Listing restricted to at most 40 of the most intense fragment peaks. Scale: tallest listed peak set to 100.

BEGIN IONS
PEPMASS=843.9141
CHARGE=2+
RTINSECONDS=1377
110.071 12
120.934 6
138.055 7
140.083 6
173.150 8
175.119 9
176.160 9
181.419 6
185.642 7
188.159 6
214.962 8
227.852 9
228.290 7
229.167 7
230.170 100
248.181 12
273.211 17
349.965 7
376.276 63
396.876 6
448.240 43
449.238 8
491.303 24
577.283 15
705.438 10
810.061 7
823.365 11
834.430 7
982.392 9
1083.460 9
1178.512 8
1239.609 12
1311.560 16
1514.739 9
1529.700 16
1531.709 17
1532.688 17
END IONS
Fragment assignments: 376.276 -> y1, 491.303 -> y2, 705.438 -> y4, 1239.609 -> y8, 448.240 -> b1, 577.283 -> b2, 982.392 -> b5, 1083.460 -> b6, 1311.560 -> b8, 1178.512 -> b7-H2O, 230.170 -> tag ion
Top candidate: [TMT6plex]-W[Dioxidation]ENC[Carbamidomethyl]MTIDK[TMT6plex], probability 0.90
Elemental formula: C66[13C]8H117N15[15N]2O23S2 | Precursor mass error: -1.3 ppm | Explained intensity: 56% | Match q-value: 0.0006 | Source protein: Plasma alpha-L-fucosidase (FUCA2, Q9BTY2) | Position in protein: 291-299 | Precursor neutral mass: 1685.814 Da | Order not fixed by the main ion series: N3-M5

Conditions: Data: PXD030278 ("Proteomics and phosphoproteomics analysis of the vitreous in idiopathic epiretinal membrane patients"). Sample: Homo sapiens. Sample conditions: material: vitreous humor. The sample was digested using trypsin. Fragment spectra were generated by HCD and measured on Orbitrap Exploris 480.